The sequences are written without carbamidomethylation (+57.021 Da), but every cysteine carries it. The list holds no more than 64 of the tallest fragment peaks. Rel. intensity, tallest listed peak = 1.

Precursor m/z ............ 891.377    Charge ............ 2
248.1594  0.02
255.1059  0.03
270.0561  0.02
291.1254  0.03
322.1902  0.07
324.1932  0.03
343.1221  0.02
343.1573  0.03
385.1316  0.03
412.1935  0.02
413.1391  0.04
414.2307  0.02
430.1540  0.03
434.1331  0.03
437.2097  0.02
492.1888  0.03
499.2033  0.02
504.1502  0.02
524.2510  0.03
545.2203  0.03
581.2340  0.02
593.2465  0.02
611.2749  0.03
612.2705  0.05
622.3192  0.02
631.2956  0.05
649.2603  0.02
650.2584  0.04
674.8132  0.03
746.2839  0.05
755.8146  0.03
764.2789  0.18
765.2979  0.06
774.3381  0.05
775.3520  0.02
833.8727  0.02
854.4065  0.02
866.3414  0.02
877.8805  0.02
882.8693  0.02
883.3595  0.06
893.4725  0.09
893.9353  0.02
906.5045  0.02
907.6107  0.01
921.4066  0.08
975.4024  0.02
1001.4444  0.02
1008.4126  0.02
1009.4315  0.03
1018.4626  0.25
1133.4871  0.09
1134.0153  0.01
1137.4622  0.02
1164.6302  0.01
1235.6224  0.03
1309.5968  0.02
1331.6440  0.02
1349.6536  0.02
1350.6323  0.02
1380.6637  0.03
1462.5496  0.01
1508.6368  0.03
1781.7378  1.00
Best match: DASCSKDPFYSSDFR
Probability correct: 99%
Other candidates: none
Modifications: only the fixed ones; Elemental formula: C76H108N20O28S; Calculated monoisotopic mass: 1780.7363 Da; Matched intensity: 64%; Backbone bonds with an ion: 12 of 14; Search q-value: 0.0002; Source protein: Calmin (Clmn, Q8C5W0); Residues: 435-449; Neutral mass: 1780.739 Da; Residues whose order the peaks leave open: A2-S3, F14-R15
Fragment assignments:
322.1902	y2
434.1331	b4
437.2097	y3
524.2510	y4
611.2749	y5
631.2956	y10(2+)
649.2603	b6
674.8132	y11(2+)
746.2839	b7-H2O
764.2789	b7
774.3381	y6
833.8727	y14(2+)
882.8693	precursor-NH3(2+)
921.4066	y7
1001.4444	y8-NH3
1008.4126	b9
1018.4626	y8
1133.4871	y9
1508.6368	y12
1781.7378	precursor

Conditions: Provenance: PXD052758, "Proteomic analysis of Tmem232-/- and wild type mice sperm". Organism(s): Mus musculus. Experimental condition: material: sperm from caudal epididymis; time: 8 weeks old; multiplexed genotypes: Tmem232 knockout and wild type. Digest: trypsin. Instrument: timsTOF Pro. Peaks come from MaxQuant's processed lists, in which most multiply charged fragments are given as 1+.